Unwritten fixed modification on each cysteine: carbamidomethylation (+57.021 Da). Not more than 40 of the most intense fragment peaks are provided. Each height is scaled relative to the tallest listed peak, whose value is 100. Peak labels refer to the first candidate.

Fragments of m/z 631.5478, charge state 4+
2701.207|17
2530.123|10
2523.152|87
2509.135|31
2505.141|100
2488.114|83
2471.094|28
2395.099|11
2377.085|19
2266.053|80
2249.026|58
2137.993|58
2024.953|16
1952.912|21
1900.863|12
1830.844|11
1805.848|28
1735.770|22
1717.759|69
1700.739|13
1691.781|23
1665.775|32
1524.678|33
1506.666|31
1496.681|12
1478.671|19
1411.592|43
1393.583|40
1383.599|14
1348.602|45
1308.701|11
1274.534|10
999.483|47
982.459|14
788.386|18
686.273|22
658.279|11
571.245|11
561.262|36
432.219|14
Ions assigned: [(432.219, "y3 +EQR"), (561.262, "y4 +E"), (788.386, "y6 +LN"), (999.483, "y8 +PN"), (1805.848, "y14"), (1952.912, "y15 +F"), (2137.993, "y17 +NA"), (2266.053, "y18 +Q"), (571.245, "b5"), (1274.534, "b10"), (1411.592, "b11 +H"), (1524.678, "b12 +L"), (1735.770, "b14 +PN"), (658.279, "y5-NH3"), (982.459, "y8-NH3"), (2249.026, "y18-NH3"), (2377.085, "y19-NH3"), (1393.583, "b11-H2O"), (1506.666, "b12-H2O"), (1717.759, "b14-H2O"), (1830.844, "b15-H2O"), (1383.599, "a11"), (1496.681, "a12"), (2523.152, "parent")]
Top candidate: EQQNAFYEILHLPNLNEEQR + a potassium ion in place of a proton (+37.956 Da) (site open)
Estimated probability: 0.90
From protein: Immunoglobulin G-binding protein A (spa, P38507) | Observed mass: 2522.162 Da

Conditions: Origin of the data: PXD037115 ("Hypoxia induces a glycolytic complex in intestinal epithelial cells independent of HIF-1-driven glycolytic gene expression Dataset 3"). Sample species: Homo sapiens. Conditions of this sample: strain: Caco-2; material: cells. Digestion enzyme: trypsin. What were the spectra measured on? Q Exactive. These are deconvoluted peaks, so an ion of higher charge, the precursor included, can appear at its 1+ m/z.